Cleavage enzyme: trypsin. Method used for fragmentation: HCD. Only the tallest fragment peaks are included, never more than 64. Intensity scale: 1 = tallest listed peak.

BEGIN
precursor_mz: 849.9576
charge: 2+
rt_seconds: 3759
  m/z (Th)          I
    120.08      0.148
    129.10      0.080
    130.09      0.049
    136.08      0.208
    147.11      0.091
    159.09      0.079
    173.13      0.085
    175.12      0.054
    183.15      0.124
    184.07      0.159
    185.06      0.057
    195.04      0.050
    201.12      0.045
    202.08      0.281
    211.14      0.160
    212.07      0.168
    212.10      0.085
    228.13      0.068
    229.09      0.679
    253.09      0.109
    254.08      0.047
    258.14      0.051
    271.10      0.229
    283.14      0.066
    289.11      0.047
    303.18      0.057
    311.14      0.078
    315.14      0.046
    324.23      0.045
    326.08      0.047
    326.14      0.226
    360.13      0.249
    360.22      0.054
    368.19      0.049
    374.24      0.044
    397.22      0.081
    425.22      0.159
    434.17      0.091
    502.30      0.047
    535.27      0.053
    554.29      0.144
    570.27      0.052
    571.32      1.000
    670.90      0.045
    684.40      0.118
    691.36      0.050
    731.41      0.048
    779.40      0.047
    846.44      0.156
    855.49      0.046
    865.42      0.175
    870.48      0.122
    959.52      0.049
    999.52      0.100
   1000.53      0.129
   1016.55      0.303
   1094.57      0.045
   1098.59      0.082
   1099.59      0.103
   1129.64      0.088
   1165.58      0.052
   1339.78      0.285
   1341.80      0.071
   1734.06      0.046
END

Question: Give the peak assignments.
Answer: y1 at 147.11, y3 at 374.24, y4 at 502.30, y7 at 846.44, y8 at 959.52, y9 at 1016.55, y10 at 1129.64, y12 at 1339.78, b2 at 229.09, b3 at 360.13, b5 at 570.27, y1-H2O at 129.10, y1-NH3 at 130.09, y2-NH3 at 258.14, y9-NH3 at 999.52, b2-NH3 at 212.07, internal GIG at 228.13, internal PLI at 324.23, immonium W at 159.09

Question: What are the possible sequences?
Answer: NNMPLIGIGTWQVQK, probability 99%
Likely interfering peptide: NSSYFVEWIPNNVK/2 at m/z 848.92, with b2 at 202.08, b3 at 289.11, y3 at 360.22, y5 at 571.32, y6 at 684.40, y7 at 870.48, y9 at 1098.59